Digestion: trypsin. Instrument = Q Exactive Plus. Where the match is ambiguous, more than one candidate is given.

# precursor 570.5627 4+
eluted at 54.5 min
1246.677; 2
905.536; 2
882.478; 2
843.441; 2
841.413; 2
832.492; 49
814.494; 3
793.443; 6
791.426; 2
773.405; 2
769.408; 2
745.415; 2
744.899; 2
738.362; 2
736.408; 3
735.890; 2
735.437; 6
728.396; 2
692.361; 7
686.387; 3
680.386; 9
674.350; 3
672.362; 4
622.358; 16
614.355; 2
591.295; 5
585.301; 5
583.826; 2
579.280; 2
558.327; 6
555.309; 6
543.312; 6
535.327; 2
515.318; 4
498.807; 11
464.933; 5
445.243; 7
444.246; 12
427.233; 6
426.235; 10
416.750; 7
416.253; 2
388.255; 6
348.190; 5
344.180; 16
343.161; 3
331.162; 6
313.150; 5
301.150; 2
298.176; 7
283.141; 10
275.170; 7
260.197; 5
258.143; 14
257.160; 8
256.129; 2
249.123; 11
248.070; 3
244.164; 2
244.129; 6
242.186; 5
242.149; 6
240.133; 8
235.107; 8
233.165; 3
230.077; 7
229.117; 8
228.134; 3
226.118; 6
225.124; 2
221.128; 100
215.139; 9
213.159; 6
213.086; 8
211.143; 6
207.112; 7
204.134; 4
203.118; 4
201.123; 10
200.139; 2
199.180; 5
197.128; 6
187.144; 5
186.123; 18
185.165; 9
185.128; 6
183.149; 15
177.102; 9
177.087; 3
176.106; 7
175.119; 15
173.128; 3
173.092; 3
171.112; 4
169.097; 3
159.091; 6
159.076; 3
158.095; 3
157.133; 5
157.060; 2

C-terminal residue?
K, lysine.

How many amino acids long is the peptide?
20 residues.

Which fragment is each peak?
275.170,y2 +QK
388.255,y3 +L
535.327,y4 +F
622.358,y5 +S
735.437,y6 +I
832.492,y7 +P
416.750,y7(2+)
1246.677,y11
680.386,y12(2+) +L
744.899,y13(2+) +E
249.123,b2 +TF
579.280,b5 +SDK
692.361,b6 +L
791.426,b7 +V
257.160,y2-18
258.143,y2-17
814.494,y7-18
735.890,y13-18(2+)
674.350,b6-18
773.405,b7-18
221.128,a2
298.176,int. PIS
301.150,int. DGK
313.150,int. SDK-18
331.162,int. SDK
343.161,int. LND
348.190,int. ISF
444.246,int. SDKL
445.243,int. PISF
558.327,int. PISFL
686.387,int. PISFLQ

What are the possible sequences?
TFSDKLVELNDGKPISFLQK
Certainty: 99%
Lower-ranked matches: -

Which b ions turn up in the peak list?
b2, b5, b6 and b7.

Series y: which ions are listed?
y2, y3, y4, y5, y6, y7, y11, y12 and y13.

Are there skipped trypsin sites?
Missed after K5; count 1.